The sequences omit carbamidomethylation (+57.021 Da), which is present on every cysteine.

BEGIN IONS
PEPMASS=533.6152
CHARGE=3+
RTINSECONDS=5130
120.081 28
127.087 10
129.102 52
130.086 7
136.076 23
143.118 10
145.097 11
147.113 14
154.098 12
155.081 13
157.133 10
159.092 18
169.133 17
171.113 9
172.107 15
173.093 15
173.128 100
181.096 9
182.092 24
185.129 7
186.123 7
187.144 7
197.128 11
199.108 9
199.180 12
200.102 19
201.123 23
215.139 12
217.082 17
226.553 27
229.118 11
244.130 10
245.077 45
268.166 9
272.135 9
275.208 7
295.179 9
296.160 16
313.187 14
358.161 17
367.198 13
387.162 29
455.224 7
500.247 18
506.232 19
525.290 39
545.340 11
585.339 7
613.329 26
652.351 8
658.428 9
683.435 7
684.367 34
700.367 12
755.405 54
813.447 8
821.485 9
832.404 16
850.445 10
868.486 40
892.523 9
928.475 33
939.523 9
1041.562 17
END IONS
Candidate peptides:
#1 SLDELIDIDYFKK | 0.99
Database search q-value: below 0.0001
Species: Fervidobacterium pennivorans
Order taken from the database: S1-L2, D3-L5, Y10-F11
Peak annotations: 120.08: F immonium, 129.10: y1-H2O, 130.09: y1-NH3, 136.08: Y immonium, 147.11: y1, 173.13: a2, 201.12: b2, 275.21: y2, 358.16: internal LDE, 585.34: y4, 700.37: y5, 813.45: y6, 928.48: y7, 1041.56: y8

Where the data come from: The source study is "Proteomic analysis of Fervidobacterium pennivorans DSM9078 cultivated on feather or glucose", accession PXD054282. The sample analysed here came from Fervidobacterium pennivorans DSM 9078. Sample conditions: strain: DSM 9078; genome: CP003260. Proteins were subjected to digestion with trypsin. Analysis was carried out on Orbitrap Exploris 480.